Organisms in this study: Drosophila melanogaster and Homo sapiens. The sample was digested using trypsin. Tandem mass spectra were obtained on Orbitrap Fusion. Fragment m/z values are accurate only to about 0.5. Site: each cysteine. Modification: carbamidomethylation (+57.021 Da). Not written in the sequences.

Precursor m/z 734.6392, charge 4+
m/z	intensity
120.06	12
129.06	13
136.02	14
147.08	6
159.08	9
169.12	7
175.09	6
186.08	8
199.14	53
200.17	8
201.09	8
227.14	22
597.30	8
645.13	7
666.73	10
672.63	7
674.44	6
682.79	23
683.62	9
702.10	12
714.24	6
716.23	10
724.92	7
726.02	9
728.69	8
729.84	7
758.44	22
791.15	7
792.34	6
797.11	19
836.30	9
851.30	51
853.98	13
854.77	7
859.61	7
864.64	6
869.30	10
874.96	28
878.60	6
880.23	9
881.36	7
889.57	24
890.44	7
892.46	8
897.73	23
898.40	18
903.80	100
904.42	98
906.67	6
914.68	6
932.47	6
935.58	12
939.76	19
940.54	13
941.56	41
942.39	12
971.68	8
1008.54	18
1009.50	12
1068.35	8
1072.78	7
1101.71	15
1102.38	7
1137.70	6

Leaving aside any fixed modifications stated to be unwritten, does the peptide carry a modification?
None to report.

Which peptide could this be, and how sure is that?
ILSAYDAGEHTALNDQSLRPPVTPLTR, probability 99%

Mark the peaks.
m/z 136.02: Imm-Y
m/z 175.09: y1+
m/z 199.14: a2+
m/z 227.14: b2+
m/z 758.44: y21+++
m/z 797.11: y22+++ or y14++
m/z 851.30: y23+++
m/z 853.98: y15++
m/z 874.96: y24+++
m/z 889.57: y16++
m/z 892.46: a9+
m/z 903.80: y25+++
m/z 941.56: y26+++ or b18-H2O++
m/z 1008.54: y18++
m/z 1101.71: y20++